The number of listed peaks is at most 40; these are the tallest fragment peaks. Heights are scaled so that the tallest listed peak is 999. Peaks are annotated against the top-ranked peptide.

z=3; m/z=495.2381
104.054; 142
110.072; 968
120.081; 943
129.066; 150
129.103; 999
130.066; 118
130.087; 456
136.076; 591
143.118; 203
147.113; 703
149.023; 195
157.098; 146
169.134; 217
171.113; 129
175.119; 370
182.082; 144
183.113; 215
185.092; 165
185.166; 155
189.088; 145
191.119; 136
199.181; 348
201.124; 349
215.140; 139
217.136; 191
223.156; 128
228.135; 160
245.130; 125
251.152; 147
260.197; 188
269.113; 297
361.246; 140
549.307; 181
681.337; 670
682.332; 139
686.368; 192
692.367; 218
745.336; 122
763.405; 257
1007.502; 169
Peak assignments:
ion	m/z
y1 +K	147.113
y2 +L	260.197
y3 +T	361.246
y5 +GM	549.307
y6 +H	686.368
y9 +GTY	1007.502
y1-H2O	129.103
y1-NH3	130.087
a2	201.124
Imm-M	104.054
Imm-H	110.072
Imm-Y	136.076
Plausible peptides: {"IDTM[Oxidation]GTYHGMTLK": "99%"}
Modifications: oxidation on M4
Molecular formula: C63H102N16O21S2
Precursor error: +5.2 ppm
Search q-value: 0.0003
From protein: Parafibromin (CDC73, Q6P1J9)
Position in protein: 309-321
Observed mass: 1482.692 Da
Order not fixed by the main ion series: I1-M4, G5-Y7, G9-M10

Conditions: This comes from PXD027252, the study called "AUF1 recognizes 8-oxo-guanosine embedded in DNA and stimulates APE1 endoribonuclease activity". The sample was sourced from Homo sapiens. Protein digestion was performed with trypsin. Setup: Q Exactive, HCD.